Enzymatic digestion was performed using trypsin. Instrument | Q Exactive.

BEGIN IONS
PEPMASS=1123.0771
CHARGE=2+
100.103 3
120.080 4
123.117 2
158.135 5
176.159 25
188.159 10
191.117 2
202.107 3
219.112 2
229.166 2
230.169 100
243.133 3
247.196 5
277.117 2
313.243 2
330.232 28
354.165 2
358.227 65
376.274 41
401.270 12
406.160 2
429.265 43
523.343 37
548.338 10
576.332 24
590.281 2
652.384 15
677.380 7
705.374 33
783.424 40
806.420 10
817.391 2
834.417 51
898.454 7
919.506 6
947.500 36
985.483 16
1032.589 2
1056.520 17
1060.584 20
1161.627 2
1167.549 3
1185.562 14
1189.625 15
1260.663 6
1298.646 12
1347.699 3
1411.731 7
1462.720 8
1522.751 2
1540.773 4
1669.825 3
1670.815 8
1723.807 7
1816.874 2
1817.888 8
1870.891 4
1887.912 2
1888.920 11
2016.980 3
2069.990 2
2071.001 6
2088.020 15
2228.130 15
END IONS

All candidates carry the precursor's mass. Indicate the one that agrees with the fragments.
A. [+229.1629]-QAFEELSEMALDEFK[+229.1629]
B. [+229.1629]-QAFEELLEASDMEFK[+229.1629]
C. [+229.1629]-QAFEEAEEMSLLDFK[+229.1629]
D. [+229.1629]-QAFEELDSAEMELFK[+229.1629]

Answer B: [+229.1629]-QAFEELLEASDMEFK[+229.1629].

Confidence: near certain
Annotation:
m/z 120.08: imm. F
m/z 191.12: int(AF-CO)
m/z 219.11: int(AF)
m/z 230.17: whole tag
m/z 243.13: int(EL)
m/z 277.12: int(FE)
m/z 330.23: a1
m/z 358.23: b1
m/z 376.27: y1
m/z 401.27: a2
m/z 406.16: int(FEE)
m/z 429.27: b2
m/z 523.34: y2
m/z 548.34: a3
m/z 576.33: b3
m/z 652.38: y3
m/z 677.38: a4
m/z 705.37: b4
m/z 783.42: y4
m/z 806.42: a5
m/z 817.39: b5-NH3
m/z 834.42: b5
m/z 898.45: y5
m/z 919.51: a6
m/z 947.50: b6
m/z 985.48: y6
m/z 1032.59: a7
m/z 1056.52: y7
m/z 1060.58: b7
m/z 1161.63: a8
m/z 1167.55: y8-H2O
m/z 1185.56: y8
m/z 1189.63: b8
m/z 1260.66: b9
m/z 1298.65: y9
m/z 1347.70: b10
m/z 1411.73: y10
m/z 1462.72: b11
m/z 1522.75: y11-H2O
m/z 1540.77: y11
m/z 1669.83: y12
m/z 1816.87: y13
m/z 1870.89: y14-NH3
m/z 1887.91: y14